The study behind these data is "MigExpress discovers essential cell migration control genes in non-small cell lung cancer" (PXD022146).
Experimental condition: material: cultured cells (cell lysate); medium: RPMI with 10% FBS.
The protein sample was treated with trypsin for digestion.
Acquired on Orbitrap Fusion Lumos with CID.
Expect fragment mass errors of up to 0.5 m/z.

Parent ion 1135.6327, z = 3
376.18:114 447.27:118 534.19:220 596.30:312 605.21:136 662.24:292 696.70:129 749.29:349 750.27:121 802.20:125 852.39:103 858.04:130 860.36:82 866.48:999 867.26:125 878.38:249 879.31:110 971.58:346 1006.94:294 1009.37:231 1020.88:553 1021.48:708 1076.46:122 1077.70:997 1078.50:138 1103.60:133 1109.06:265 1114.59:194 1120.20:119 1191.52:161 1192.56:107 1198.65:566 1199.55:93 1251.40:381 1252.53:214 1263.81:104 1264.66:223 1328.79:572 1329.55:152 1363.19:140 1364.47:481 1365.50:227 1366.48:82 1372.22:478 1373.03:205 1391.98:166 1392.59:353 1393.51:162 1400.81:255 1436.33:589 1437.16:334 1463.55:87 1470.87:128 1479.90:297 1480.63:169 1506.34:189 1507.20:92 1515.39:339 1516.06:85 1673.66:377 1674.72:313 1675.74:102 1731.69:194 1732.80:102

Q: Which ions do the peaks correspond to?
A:
m/z 376.18: y1
m/z 447.27: y2
m/z 534.19: y3
m/z 596.30: b6²⁺
m/z 605.21: y4
m/z 662.24: y5
m/z 696.70: b8²⁺
m/z 749.29: y6
m/z 750.27: y6+i
m/z 802.20: b10²⁺
m/z 860.36: y7-H2O
m/z 866.48: b11²⁺
m/z 878.38: y7
m/z 879.31: y7+i
m/z 971.58: b13²⁺
m/z 1006.94: y17²⁺
m/z 1009.37: y8
m/z 1021.48: b14²⁺
m/z 1076.46: b5
m/z 1077.70: b15²⁺
m/z 1191.52: b6
m/z 1192.56: b6+i
m/z 1198.65: b17²⁺
m/z 1251.40: y10
m/z 1252.53: y10+i
m/z 1264.66: b18²⁺
m/z 1328.79: b19²⁺
m/z 1363.19: b20-H2O²⁺
m/z 1364.47: y11
m/z 1365.50: y11+i
m/z 1372.22: b20²⁺
m/z 1392.59: b8
m/z 1393.51: b8+i
m/z 1400.81: b21²⁺
m/z 1436.33: b22²⁺
m/z 1463.55: y12
m/z 1470.87: b23-H2O²⁺
m/z 1479.90: b23²⁺
m/z 1506.34: b24-H2O²⁺
m/z 1515.39: b24²⁺
m/z 1673.66: y14
m/z 1674.72: y14+i
m/z 1731.69: b11
m/z 1732.80: b11+i

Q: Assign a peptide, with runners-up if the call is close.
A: (tmt)-TK(tmt)QFIDSNPNQPLVILEMESGASAK(tmt) - confident, 99%

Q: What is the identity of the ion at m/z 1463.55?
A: Peak at m/z 1463.55, assigned y12: the last 12 residues (VILEMESGASAK), charge 1+.

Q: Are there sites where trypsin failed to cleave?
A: 1, located after K2.